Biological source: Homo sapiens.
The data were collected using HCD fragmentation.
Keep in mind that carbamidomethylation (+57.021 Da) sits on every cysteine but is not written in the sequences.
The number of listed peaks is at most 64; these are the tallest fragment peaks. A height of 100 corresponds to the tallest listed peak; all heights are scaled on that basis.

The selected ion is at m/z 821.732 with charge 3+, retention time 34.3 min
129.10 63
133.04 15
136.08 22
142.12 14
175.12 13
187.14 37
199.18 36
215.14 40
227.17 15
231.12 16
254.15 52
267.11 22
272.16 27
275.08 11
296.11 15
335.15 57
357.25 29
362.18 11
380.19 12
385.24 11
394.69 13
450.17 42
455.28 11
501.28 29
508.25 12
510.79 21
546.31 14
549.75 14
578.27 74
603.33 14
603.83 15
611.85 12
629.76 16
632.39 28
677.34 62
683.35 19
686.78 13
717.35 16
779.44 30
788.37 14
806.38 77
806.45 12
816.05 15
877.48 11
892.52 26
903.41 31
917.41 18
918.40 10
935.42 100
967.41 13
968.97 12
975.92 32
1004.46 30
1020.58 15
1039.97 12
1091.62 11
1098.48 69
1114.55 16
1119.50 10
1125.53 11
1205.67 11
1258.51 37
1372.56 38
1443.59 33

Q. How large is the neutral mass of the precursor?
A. The value is 2462.174 Da, the product of (m/z − 1.00728) and 3.

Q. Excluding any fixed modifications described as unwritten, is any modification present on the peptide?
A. No, nothing to report.

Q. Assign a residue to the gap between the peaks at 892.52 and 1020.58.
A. Delta = 128.06; match: glutamine (Q) (residue mass 128.06).

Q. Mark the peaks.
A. 335.15 (y2 +RC) | 450.17 (y3 +D) | 578.27 (y4 +K) | 677.34 (y5 +V) | 806.38 (y6 +E) | 935.42 (y7 +E) | 1098.48 (y8 +Y) | 549.75 (y8^2) | 1258.51 (y9 +C) | 629.76 (y9^2) | 1372.56 (y10 +N) | 686.78 (y10^2) | 1443.59 (y11 +A) | 975.92 (y15^2) | 1039.97 (y16^2 +K) | 215.14 (b2 +LT) | 272.16 (b3 +G) | 385.24 (b4 +I) | 779.44 (b7 +KHE) | 892.52 (b8 +L) | 1020.58 (b9 +Q) | 510.79 (b9^2) | 1091.62 (b10 +A) | 546.31 (b10^2) | 1205.67 (b11 +N) | 603.33 (b11^2) | 683.35 (b12^2 +C) | 788.37 (y6-18) | 394.69 (y6-18^2) | 917.41 (y7-18) | 918.40 (y7-17) | 967.41 (y15-17^2) | 254.15 (b3-18) | 632.39 (b6-18) | 187.14 (a2) | 357.25 (a4) | 816.05 (prec-17^3) | 267.11 (internal-HE) | 275.08 (internal-NC) | 362.18 (internal-HEL-18) | 380.19 (internal-HEL) | 508.25 (internal-HELQ) | 133.04 (immonium C(cam)) | 136.08 (immonium Y) | 603.83 (b11^2 M+1)

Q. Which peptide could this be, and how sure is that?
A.
1) LTGIKHELQANCYEEVKDRC	99%

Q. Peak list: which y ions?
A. y2, y3, y4, y5, y6, y7, y8, y9, y10, y11, y15 and y16.

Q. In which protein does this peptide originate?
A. Cofilin-1 (CFL1, P23528), residues 128 to 147.

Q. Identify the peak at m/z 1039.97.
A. m/z 1039.97 is due to y16^2, that is, the last 16 residues (KHELQANCYEEVKDRC), charge 2+.

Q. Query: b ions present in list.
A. b2, b3, b4, b7, b8, b9, b10, b11 and b12.